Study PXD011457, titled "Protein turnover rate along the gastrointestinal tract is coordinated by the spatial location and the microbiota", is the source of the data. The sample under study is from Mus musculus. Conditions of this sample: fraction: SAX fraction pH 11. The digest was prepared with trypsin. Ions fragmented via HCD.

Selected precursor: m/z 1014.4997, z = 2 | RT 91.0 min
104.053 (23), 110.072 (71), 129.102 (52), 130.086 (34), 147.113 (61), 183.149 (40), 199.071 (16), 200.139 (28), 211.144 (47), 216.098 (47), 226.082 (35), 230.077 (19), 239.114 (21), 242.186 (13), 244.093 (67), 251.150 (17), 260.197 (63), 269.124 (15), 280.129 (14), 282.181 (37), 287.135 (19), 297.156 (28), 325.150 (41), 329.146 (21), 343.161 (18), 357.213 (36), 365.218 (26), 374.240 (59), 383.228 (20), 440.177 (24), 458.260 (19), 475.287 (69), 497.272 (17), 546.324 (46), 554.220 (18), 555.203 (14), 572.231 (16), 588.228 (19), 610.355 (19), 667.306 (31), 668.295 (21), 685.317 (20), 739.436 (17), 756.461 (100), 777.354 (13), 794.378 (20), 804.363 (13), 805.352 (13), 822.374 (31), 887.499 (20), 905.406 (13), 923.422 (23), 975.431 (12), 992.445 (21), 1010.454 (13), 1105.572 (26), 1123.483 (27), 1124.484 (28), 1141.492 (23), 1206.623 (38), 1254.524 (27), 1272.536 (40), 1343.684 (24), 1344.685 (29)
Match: ENVDNLHTSMMPLATNLK, 99%
Modified residues: none
Chemical formula: C85H142N24O29S2
Calculated monoisotopic mass: 2026.9816 Da
Mass error: +1.6 ppm
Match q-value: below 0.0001
From protein: Apolipoprotein A-IV (Apoa4, P06728)
Position in protein: 170-187
Protein's organism: Mus musculus
Identified fragments: 104.053 = imm(M) | 110.072 = imm(H) | 129.102 = y1-18 | 130.086 = y1-17 | 147.113 = y1 | 183.149 = internal-PL-28 | 211.144 = internal-PL | 216.098 = a2 | 226.082 = b2-18 | 230.077 = internal-DN | 239.114 = internal-HT | 242.186 = y2-18 | 244.093 = b2 | 251.150 = internal-LH | 260.197 = y2 | 269.124 = internal-ATN-18 | 282.181 = internal-PLA | 287.135 = internal-ATN | 325.150 = b3-18 | 329.146 = internal-NVD | 343.161 = b3 | 357.213 = y3-17 | 374.240 = y3 | 383.228 = internal-PLAT | 440.177 = b4-18 | 458.260 = y4-17 | 475.287 = y4 | 497.272 = internal-PLATN | 546.324 = y5 | 554.220 = b5-18 | 555.203 = b5-17 | 572.231 = b5 | 610.355 = internal-PLATNL | 667.306 = b6-18 | 668.295 = b6-17 | 685.317 = b6 | 739.436 = y7-17 | 756.461 = y7 | 777.354 = b14(2+) | 794.378 = a7 | 804.363 = b7-18 | 805.352 = b7-17 | 822.374 = b7 | 887.499 = y8 | 905.406 = b8-18 | 923.422 = b8 | 992.445 = b9-18 | 1010.454 = b9 | 1105.572 = y10 | 1123.483 = b10-18 | 1124.484 = b10-18 iso1 | 1141.492 = b10 | 1206.623 = y11 | 1254.524 = b11-18 | 1272.536 = b11 | 1343.684 = y12 | 1344.685 = y12 iso1